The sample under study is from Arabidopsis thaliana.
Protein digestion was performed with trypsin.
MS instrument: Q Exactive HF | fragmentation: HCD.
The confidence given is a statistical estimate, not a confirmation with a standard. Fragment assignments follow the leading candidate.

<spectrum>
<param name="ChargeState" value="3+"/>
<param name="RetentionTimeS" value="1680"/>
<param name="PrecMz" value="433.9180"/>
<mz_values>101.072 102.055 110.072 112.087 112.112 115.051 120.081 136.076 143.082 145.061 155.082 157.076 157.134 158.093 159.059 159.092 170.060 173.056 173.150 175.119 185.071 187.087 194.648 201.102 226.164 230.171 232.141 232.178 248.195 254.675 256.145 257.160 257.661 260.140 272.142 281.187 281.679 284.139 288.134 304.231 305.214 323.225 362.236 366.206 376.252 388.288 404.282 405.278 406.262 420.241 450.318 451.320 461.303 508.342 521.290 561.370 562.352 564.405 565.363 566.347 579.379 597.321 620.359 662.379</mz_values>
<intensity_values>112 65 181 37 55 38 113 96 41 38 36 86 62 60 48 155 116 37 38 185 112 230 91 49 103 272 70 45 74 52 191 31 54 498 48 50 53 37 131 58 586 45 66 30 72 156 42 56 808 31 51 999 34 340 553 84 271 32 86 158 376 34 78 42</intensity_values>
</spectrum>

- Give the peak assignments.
  226.16 [y_1^2]; 254.68 [y_2^2]; 305.21 [whole tag]; 406.26 [b_1]; 451.32 [y_1]; 508.34 [y_2]; 521.29 [b_2]; 565.36 [y_3]; 620.36 [b_3]; 662.38 [y_4-H2O]

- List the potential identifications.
  * (tmtpro)-TDVDGGK(tmtpro) (probable, 95%)

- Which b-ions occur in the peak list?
  b1, b2 and b3.

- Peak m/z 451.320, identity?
  The peak at m/z 451.320 is y_1: the last residue (K), charge 1+.